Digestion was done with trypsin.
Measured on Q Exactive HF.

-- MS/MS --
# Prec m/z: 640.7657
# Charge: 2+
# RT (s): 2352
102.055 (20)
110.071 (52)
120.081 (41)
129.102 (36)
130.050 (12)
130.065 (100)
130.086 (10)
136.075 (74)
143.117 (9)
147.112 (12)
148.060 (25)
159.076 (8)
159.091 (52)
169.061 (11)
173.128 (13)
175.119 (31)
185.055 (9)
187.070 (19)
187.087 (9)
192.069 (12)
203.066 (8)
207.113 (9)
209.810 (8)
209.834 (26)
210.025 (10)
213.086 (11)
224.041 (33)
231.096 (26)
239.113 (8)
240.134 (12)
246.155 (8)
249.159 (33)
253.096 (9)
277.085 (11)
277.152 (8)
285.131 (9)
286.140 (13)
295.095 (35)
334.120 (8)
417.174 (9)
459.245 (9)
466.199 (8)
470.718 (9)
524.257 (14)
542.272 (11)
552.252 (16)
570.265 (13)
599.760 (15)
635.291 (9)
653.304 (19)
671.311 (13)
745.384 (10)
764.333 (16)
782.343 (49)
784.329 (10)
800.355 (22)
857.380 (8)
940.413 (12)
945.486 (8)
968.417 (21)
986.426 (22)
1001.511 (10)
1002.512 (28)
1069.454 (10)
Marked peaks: 148.060 y1 +E | 295.095 y2 +M(+15.99) | 187.070 b2 +EG | 286.140 b3 +V | 570.265 b5 +FH | 671.311 b6 +T | 800.355 b7 +E | 986.426 b8 +W | 130.050 y1-H2O | 231.096 y2-CH4SO | 277.085 y2-H2O | 417.174 y3-CH4SO | 169.061 b2-H2O | 552.252 b5-H2O | 653.304 b6-H2O | 782.343 b7-H2O | 968.417 b8-H2O | 102.055 a1 | 159.076 a2 | 542.272 a5 | 110.071 immonium H | 120.081 immonium F | 159.091 immonium W
Proposed sequence: EGVFHTEWM(+15.99)E
Match confidence: 99%
Modified residues: oxidation on M9
Elemental formula: C57H77N13O19S
Theoretical neutral mass: 1279.5179 Da
Intensity explained: 43%
Bond coverage: 7 of 9
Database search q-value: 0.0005
Precursor neutral mass: 1279.517 Da
Order taken from the database: E1-G2, F4-H5